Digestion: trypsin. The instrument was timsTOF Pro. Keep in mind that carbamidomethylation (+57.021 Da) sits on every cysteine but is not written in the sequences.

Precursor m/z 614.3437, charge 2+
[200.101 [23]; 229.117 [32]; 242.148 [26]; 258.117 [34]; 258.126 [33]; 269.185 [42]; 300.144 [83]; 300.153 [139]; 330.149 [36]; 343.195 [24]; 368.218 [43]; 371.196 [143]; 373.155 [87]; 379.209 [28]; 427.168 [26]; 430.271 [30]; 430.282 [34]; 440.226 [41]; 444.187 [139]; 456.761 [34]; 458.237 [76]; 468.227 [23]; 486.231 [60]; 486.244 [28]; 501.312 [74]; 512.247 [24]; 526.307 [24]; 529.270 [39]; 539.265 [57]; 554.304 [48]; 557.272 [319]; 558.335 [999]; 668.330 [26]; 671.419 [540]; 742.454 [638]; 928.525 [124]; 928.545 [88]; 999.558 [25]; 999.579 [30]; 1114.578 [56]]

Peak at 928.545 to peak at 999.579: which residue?
The spacing comes out at 71.034. That corresponds to alanine (A), residue mass 71.037.

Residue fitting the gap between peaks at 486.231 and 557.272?
The match is alanine (A): gap 71.041, residue mass 71.037.

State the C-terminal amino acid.
R (arginine).

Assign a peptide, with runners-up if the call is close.
1. LDAWAIGAAIAR, probability 99%

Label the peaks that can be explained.
558.335 is y6 | 742.454 is y8 | 671.419 is y7 | 557.272 is b5 | 444.187 is internal-DAWA | 300.153 is b3 | 928.545 is y9 | 458.237 is a4 | 501.312 is y5 | 486.231 is b4 | 539.265 is b5-H2O | 1114.578 is y11 | 430.282 is y4 | 229.117 is b2 | 999.579 is y10 | 242.148 is internal-AIG | 200.101 is internal-GAA | 468.227 is b4-H2O